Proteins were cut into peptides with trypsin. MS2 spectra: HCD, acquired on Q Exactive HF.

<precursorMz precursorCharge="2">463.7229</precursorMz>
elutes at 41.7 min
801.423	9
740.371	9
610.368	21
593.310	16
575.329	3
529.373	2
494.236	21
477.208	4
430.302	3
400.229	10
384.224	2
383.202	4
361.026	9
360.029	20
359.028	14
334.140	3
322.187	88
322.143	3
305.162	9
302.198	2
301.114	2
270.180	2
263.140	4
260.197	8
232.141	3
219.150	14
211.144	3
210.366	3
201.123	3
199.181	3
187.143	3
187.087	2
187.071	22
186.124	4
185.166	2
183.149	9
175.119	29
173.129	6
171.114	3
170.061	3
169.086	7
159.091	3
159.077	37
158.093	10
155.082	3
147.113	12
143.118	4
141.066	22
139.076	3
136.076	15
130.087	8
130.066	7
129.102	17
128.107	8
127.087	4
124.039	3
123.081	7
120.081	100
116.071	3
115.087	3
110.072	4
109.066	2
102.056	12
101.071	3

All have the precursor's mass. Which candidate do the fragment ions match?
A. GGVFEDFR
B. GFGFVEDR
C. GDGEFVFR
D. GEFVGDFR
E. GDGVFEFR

Chosen: D (GEFVGDFR).

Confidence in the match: 99%
Assigned peaks: 102.056: E immonium, 120.081: F immonium, 158.093: y1-NH3, 159.077: a2, 175.119: y1, 187.071: b2, 305.162: y2-NH3, 322.187: y2, 334.140: b3, 477.208: y4-NH3, 494.236: y4, 593.310: y5, 740.371: y6